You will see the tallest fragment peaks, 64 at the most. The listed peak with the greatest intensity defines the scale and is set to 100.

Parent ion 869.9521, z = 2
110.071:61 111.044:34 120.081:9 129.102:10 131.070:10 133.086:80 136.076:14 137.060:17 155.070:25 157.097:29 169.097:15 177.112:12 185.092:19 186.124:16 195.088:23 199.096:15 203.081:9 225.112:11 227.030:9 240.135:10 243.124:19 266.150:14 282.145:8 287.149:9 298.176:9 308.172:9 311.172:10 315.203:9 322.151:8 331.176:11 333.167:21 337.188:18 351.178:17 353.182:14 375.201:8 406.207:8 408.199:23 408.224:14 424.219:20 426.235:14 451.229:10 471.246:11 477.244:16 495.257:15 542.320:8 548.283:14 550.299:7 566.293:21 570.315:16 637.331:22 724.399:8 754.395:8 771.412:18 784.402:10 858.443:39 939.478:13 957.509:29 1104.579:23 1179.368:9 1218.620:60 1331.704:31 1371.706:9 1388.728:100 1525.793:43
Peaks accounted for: {"y7+": 771.412, "y8+ +S": 858.443, "y9+ +V": 957.509, "y10+ +F": 1104.579, "y11+ +N": 1218.620, "y12+ +I": 1331.704, "y13+ +G": 1388.728, "y14+ +H": 1525.793, "b3+ +NVH": 351.178, "b4+ +G": 408.199, "y13-NH3+": 1371.706, "b3-H2O+": 333.167, "a2+": 186.124, "int(SP-CO)": 157.097, "int(SP)": 185.092, "int(HG)": 195.088, "int(HGI)": 308.172, "int(INF)": 375.201, "H immonium": 110.071, "F immonium": 120.081}
Leading candidate: NVHGINFVSPVRNQAS, probability 0.99
Elemental formula: C75H119N25O23; Intensity explained: 48%; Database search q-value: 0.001; Protein match: Dipeptidyl peptidase 1 (CTSC, P53634); Location: 239-254; Protein's organism: Homo sapiens; Measured neutral mass: 1737.890 Da

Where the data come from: The sample under study is from Homo sapiens. Conditions of this sample: material: lung tumor tissue; clinical group: non-small cell lung carcinoma; extract: MHC class I immunoprecipitation (W6/32), eluted peptides. The peptides were measured without protease digestion. Instrument for these spectra: orbitrap.